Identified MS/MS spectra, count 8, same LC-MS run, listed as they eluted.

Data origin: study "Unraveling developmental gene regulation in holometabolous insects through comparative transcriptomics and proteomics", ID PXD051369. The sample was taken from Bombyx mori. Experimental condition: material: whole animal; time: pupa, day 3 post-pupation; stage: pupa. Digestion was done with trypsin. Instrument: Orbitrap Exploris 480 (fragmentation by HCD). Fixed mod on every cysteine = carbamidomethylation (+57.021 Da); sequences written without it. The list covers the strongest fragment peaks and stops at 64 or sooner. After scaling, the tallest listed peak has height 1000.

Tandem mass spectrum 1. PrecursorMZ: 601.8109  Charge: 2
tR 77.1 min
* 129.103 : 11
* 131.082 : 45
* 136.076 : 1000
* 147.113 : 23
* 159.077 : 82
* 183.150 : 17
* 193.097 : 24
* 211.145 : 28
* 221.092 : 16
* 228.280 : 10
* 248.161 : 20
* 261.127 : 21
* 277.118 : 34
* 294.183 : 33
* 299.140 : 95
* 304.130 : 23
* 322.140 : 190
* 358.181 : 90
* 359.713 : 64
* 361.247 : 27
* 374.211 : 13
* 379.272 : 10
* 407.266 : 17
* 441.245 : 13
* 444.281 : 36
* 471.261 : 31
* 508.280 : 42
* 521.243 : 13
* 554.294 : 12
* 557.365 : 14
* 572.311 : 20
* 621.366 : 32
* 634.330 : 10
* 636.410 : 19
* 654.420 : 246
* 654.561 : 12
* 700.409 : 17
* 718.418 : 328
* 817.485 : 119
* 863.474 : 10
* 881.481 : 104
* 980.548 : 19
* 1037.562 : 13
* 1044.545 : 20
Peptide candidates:
#1 TGYYPLM[+15.9949]LTK (prob. 99%)
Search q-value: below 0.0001
Measured neutral mass: 1201.607 Da
Residues whose order the peaks leave open: T1-G2
Identified fragments:
136.08	immonium Y
718.42	y6
654.42	y6-CH4SO
322.14	b3
817.49	y7-CH4SO
881.48	y7
358.18	PLM[+15.9949] internal
159.08	b2
359.71	y6²⁺
131.08	a2
508.28	y4
444.28	y4-CH4SO
621.37	y5
211.15	PL internal
361.25	y3
193.10	GY-CO internal
304.13	b3-H2O
147.11	y1
261.13	LM[+15.9949] internal
248.16	y2
572.31	PLM[+15.9949]LT internal
1044.55	y8
980.55	y8-CH4SO
700.41	y6-H2O
183.15	PL-CO internal
221.09	GY internal
557.37	y5-CH4SO
521.24	YPLM[+15.9949] internal
441.25	y7²⁺
1037.56	y9-CH4SO
374.21	YPL internal
129.10	y1-H2O
863.47	y7-H2O

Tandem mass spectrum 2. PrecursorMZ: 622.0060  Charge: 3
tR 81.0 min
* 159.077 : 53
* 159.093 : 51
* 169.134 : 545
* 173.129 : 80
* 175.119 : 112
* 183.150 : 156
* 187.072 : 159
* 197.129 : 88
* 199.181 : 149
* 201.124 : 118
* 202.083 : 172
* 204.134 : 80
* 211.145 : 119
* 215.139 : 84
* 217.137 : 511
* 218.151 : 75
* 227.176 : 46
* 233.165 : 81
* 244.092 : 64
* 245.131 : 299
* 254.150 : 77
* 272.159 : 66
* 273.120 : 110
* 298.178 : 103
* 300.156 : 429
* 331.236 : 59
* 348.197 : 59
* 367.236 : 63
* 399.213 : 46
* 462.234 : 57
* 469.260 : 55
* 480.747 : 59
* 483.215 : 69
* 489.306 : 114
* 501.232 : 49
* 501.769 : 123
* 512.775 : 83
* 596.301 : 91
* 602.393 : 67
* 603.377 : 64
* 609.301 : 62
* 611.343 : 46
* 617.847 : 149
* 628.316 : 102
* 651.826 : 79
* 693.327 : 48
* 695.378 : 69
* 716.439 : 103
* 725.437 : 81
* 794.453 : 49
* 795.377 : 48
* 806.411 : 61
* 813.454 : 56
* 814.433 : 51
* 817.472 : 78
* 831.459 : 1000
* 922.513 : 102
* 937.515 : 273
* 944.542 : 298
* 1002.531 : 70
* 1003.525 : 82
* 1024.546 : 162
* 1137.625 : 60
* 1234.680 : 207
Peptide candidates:
#1 LMISGGAPLSPDTHLQVK (prob. 90%)
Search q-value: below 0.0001
Measured neutral mass: 1862.996 Da
Residues whose order the peaks leave open: L1-M2, I3-A7, T13-K18
Identified fragments:
217.14	a2
245.13	b2
937.52	y8
1234.68	y11
202.08	SGG internal
1024.55	b11
617.85	y11²⁺
273.12	SGGA internal
298.18	PLS internal
512.78	y9²⁺
725.44	y6
1137.63	y10
469.26	y8²⁺

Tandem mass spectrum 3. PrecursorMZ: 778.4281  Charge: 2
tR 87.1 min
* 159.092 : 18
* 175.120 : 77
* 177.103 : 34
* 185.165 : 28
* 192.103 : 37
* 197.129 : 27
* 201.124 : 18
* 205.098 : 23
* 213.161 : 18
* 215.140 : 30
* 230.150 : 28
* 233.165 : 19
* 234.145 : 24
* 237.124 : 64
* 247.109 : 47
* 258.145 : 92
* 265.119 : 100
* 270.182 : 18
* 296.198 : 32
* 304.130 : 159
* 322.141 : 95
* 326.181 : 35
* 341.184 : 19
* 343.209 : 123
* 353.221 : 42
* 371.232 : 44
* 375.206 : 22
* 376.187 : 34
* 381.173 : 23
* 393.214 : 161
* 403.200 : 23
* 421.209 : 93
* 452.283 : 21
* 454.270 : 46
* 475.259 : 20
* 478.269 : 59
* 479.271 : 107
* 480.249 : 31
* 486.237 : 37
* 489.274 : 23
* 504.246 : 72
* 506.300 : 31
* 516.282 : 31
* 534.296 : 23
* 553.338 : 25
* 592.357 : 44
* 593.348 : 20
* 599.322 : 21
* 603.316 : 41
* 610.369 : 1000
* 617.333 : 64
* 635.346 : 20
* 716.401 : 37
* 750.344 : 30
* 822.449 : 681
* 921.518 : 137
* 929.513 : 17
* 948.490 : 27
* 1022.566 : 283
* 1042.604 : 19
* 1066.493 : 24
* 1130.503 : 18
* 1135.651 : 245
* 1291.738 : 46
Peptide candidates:
#1 YTGVLTVPDPAVPAR (prob. 99%)
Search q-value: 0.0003
Measured neutral mass: 1554.842 Da
Residues whose order the peaks leave open: Y1-T2, P8-D9, P10-V12, P13-A14
Identified fragments:
610.37	y6
822.45	y8
1022.57	y10
1135.65	y11
393.21	a4
304.13	b3-H2O
921.52	y9
343.21	y3
265.12	b2
322.14	b3
421.21	b4
258.15	TGV internal
175.12	y1
617.33	b6-H2O
237.12	a2
247.11	b2-H2O
1291.74	y13
371.23	TGVL internal
716.40	b7-H2O
326.18	y3-NH3
506.30	a5
516.28	b5-H2O
480.25	PDPAV internal
215.14	LT internal
185.17	VL-CO internal
197.13	VP internal
534.30	b5
403.20	b4-H2O
593.35	y6-NH3
635.35	b6
270.18	GVL internal
213.16	VL internal
201.12	TV internal

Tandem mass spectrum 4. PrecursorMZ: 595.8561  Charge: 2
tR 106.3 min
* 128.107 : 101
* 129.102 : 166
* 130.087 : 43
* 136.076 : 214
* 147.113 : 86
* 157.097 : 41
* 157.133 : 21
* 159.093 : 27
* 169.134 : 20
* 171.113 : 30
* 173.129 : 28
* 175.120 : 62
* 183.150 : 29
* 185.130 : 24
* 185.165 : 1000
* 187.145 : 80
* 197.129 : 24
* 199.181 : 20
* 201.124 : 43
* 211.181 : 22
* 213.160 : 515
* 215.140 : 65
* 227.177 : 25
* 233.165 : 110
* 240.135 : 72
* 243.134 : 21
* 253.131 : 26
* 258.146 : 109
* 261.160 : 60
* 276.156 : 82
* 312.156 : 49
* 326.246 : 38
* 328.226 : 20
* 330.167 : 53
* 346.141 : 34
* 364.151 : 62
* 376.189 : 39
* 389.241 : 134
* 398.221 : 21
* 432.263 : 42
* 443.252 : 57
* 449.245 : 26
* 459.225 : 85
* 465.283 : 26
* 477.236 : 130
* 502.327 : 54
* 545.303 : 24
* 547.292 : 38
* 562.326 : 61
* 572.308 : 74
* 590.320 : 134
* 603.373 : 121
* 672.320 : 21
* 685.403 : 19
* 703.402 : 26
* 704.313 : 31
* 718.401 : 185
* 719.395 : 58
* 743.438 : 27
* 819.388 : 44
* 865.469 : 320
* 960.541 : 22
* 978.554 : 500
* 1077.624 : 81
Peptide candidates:
#1 IVLFDTLIEK (prob. 99%)
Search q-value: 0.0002
Measured neutral mass: 1189.698 Da
Residues whose order the peaks leave open: none
Identified fragments:
185.17	a2
213.16	b2
978.55	y8
865.47	y7
718.40	y6
129.10	y1-H2O
389.24	y3
477.24	LFDT internal
603.37	y5
233.17	LF-CO internal
258.15	y2-H2O
147.11	y1
276.16	y2
1077.62	y9
187.15	TL-CO internal
215.14	TL internal
364.15	FDT internal
261.16	LF internal
443.25	DTLI internal
502.33	y4
330.17	DTL internal
312.16	DTL-H2O internal
130.09	y1-NH3
376.19	LFD internal
326.25	b3
346.14	FDT-H2O internal
227.18	LI internal
197.13	TL-H2O internal
960.54	y8-H2O
243.13	IE internal
199.18	LI-CO internal
328.23	TLI internal

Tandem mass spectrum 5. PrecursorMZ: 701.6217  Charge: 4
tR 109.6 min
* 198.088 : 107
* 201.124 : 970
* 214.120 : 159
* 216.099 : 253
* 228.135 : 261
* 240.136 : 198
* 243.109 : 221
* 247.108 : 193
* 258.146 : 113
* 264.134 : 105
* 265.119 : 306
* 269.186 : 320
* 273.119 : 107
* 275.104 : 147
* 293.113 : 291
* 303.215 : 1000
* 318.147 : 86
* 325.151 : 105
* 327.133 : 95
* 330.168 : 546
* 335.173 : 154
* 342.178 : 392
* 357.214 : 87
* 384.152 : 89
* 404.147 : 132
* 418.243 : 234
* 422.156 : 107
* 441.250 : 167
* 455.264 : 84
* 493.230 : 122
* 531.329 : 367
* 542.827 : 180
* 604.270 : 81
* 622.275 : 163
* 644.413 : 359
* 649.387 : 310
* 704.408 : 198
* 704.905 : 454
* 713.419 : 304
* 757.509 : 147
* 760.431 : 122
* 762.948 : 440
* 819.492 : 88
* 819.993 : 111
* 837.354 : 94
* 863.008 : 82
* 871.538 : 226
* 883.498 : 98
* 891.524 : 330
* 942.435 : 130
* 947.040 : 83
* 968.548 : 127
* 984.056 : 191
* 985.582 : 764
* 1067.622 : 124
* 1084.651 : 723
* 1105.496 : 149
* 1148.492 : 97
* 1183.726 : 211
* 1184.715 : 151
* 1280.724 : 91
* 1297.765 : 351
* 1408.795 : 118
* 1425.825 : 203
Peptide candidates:
#1 SLEYESQGQGSIVQNVVNNLIIDKR (prob. 99%)
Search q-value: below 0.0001
Measured neutral mass: 2802.458 Da
Residues whose order the peaks leave open: S1-L2, S6-Q7, G8-Q9, N19-L20, K24-R25
Identified fragments:
303.22	y2
201.12	b2
985.58	y8
1084.65	y9
330.17	b3
704.91	y12-NH3²⁺
762.95	y13²⁺
342.18	VQN internal
531.33	y4
644.41	y5
1297.77	y11
891.52	y16²⁺
649.39	y11²⁺
265.12	EY-CO internal
713.42	y12²⁺
293.11	EY internal
228.14	VQ internal
216.10	SQ internal
418.24	y3
871.54	y7
243.11	QN internal
1183.73	y10
1425.83	y12
240.14	GSI-H2O internal
704.41	y12-H2O²⁺
984.06	y18²⁺
542.83	y9²⁺
441.25	VQNV internal
622.28	b5
214.12	NV internal
275.10	EY-H2O internal
404.15	EYE-H2O internal
968.55	y8-NH3
1067.62	y9-NH3
493.23	b4
1408.80	y12-NH3
258.15	GSI internal
819.99	y14²⁺+i
422.16	EYE internal
273.12	SQG internal
198.09	SQ-H2O internal
1148.49	b11-H2O
1280.72	y11-NH3
819.49	y14²⁺
357.21	IDK internal
455.26	IVQN internal
947.04	y17-NH3²⁺
863.01	y15²⁺
604.27	b5-H2O

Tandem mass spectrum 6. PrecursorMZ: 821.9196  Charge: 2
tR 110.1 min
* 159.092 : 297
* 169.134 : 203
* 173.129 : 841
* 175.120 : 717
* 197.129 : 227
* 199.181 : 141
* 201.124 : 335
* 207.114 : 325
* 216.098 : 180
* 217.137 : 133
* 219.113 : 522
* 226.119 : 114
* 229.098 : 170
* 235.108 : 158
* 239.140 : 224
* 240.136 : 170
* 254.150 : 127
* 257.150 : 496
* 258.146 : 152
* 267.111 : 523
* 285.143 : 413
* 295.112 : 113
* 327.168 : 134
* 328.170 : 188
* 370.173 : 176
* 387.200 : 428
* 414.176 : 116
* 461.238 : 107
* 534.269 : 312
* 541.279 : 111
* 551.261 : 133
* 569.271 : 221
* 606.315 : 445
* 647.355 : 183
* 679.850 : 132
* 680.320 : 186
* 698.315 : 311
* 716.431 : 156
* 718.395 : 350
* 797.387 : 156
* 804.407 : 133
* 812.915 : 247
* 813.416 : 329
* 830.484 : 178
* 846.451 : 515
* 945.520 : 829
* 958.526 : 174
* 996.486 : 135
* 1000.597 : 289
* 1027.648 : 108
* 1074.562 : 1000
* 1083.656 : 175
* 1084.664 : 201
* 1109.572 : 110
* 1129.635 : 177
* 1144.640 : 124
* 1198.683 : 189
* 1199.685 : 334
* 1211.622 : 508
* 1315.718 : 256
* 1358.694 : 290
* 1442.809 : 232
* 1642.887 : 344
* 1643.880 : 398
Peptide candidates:
#1 SFYTSVAEALLANEK (prob. 90%)
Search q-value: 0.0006
Measured neutral mass: 1641.825 Da
Residues whose order the peaks leave open: S1-F2, Y3-T4, S5-V6, A7-L11, A12-K15
Identified fragments:
813.42	parent-NH3²⁺
207.11	a2
812.92	parent-H2O²⁺
370.17	a3
958.53	y9
235.11	b2
258.15	y2-H2O
1144.64	y11
461.24	y4

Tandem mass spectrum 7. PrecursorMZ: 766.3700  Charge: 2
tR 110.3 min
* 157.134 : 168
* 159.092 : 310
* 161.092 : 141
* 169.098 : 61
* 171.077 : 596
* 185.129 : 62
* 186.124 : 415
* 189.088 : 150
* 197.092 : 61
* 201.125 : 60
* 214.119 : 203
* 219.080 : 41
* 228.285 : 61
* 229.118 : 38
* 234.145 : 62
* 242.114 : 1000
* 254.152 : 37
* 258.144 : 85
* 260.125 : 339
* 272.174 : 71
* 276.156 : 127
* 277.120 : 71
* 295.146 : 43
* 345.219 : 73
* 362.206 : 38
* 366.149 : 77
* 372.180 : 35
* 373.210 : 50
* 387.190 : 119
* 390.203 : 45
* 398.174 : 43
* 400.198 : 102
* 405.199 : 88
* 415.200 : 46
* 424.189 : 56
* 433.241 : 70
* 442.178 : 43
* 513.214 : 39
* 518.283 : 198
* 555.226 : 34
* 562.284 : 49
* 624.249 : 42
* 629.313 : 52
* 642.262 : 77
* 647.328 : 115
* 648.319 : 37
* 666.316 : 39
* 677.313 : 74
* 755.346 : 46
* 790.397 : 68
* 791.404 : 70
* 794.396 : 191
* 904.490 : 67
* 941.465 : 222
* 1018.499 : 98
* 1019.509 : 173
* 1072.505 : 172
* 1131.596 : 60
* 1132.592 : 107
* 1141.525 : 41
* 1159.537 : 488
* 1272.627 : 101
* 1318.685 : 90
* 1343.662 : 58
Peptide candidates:
#1 STAISMFFELEEK (prob. 99%)
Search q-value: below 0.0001
Measured neutral mass: 1530.725 Da
Residues whose order the peaks leave open: S1-T2, E12-K13
Identified fragments:
242.11	b3-H2O
171.08	b2-H2O
1159.54	y9
260.13	b3
941.47	y7
518.28	y4
794.40	y6
1072.51	y8
157.13	AI-CO internal
189.09	b2
161.09	a2
276.16	y2
387.19	y3-H2O
647.33	y5
1272.63	y10
405.20	y3
258.14	y2-H2O
366.15	SMF internal
277.12	FE internal
185.13	AI internal
201.13	IS internal
1343.66	y11
424.19	FFE internal
629.31	y5-H2O
373.21	b4
390.20	FEL internal
295.15	FF internal
219.08	SM internal
1141.53	y9-H2O
513.21	SMFF internal
372.18	ELE internal
555.23	MFFE internal
Likely co-fragmented peptide: NVWLDLIDEAQSK [z=2] - b2 214.12, y2 234.15, y3 362.21, b3 400.20, y4 433.24, y5 562.28, y6 677.31, y7 790.40, y10 1131.60

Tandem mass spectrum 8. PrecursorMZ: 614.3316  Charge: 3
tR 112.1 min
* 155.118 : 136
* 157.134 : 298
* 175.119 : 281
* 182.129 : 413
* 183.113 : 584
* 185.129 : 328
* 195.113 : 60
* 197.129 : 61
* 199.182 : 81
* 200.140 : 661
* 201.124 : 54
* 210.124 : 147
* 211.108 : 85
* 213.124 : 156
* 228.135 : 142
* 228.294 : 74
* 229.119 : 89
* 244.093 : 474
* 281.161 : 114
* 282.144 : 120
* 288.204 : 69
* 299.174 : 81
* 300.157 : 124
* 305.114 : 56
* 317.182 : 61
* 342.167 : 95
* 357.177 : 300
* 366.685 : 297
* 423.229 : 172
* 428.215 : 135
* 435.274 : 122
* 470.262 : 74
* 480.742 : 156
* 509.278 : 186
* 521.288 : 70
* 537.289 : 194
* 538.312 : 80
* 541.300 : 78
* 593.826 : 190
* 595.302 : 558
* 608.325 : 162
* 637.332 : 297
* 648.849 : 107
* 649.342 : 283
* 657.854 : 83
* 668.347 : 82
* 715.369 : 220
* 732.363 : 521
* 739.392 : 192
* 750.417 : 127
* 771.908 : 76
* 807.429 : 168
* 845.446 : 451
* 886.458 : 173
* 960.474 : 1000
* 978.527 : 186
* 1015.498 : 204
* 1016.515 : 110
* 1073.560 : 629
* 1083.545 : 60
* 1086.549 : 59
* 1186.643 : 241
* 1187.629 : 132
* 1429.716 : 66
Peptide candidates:
#1 QVALDQLIDLHCFLR (prob. 99%)
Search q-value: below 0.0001
Measured neutral mass: 1839.973 Da
Residues whose order the peaks leave open: Q1-V2
Identified fragments:
960.47	y7
200.14	a2
1073.56	y8
595.30	y4
732.36	y5
244.09	DQ internal
845.45	y6
185.13	AL internal
357.18	LDQ internal
157.13	AL-CO internal
637.33	b6-H2O
366.69	y5²⁺
649.34	y10-NH3²⁺
175.12	y1
1186.64	y9
715.37	y11²⁺
537.29	y8²⁺
593.83	y9²⁺
509.28	b5-H2O
978.53	b9-H2O
423.23	y6²⁺
807.43	y13²⁺
608.33	parent-H2O³⁺
480.74	y7²⁺
210.12	b2-H2O
228.14	b2
428.22	ALDQ internal
750.42	b7-H2O
300.16	ALD internal
435.27	y3
282.14	b3-NH3
281.16	b3-H2O
648.85	y10-H2O²⁺
229.12	LD internal
211.11	b2-NH3
657.85	y10²⁺
299.17	b3
771.91	y12²⁺
470.26	LDQL internal
288.20	y2
1429.72	y11
201.12	LD-CO internal